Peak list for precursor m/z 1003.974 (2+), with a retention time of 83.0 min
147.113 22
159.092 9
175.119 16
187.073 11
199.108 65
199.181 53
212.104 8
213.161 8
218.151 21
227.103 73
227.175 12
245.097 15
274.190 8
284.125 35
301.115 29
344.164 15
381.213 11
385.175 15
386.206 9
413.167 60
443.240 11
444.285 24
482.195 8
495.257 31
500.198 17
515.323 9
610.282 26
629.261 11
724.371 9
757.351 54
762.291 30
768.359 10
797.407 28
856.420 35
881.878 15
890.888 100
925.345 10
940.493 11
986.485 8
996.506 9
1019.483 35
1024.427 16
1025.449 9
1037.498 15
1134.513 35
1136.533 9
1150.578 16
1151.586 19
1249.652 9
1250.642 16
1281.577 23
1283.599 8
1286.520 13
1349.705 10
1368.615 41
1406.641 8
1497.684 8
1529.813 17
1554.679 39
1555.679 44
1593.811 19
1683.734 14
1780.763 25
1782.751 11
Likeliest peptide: LIPEGESFDYVFDNYAK (prob. 99%)
Theoretical neutral mass: 2005.9309 Da
Explained intensity: 63%
Cleavages seen: 14 of 16
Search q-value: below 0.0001
From protein: mRNA binding protein (Esi_0007_0148, D8LRS9)
Position in protein: 75-91
Observed mass: 2005.933 Da
Order not shown by the fragments: G5-E6
Peaks accounted for:
y1 147.113
y2 218.151
y3 381.213
y4 495.257
y5 610.282
y6 757.351
y7 856.420
y8 1019.483
y9 1134.513
y10 1281.577
y11 1368.615
y13 1554.679
y14 1683.734
y15 1780.763
y15++ 890.888
b2 227.175
y15-H2O++ 881.878
a2 199.181
int(PE-CO) 199.108
int(PE) 227.103
int(PEG) 284.125
int(PEGE) 413.167
int(PEGES) 500.198
y13 isotope 1555.679
Likely also present: ADNLPM[Oxidation]VVIADMTSNSAIK [z=2] - b2 187.073, b3 301.115, y10 1037.498, y11 1150.578, y12 1249.652

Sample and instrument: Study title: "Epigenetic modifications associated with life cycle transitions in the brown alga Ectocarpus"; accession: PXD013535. The sample was prepared from Ectocarpus siliculosus. The study surveys histone post-translational modifications in the brown alga Ectocarpus by mass spectrometry of gel-purified histones. It combines this census with ChIP-seq and RNA-seq of sporophyte and gametophyte generations to relate histone marks to generation-biased gene expression. The deposited runs are identification runs. Sample conditions: strain: Ec32; material: histones from isolated nuclei; extract: acid-extracted histones, SDS-PAGE gel band, protease digest. Cleaved with trypsin. Instrument: Q Exactive HF-X; fragmentation: HCD.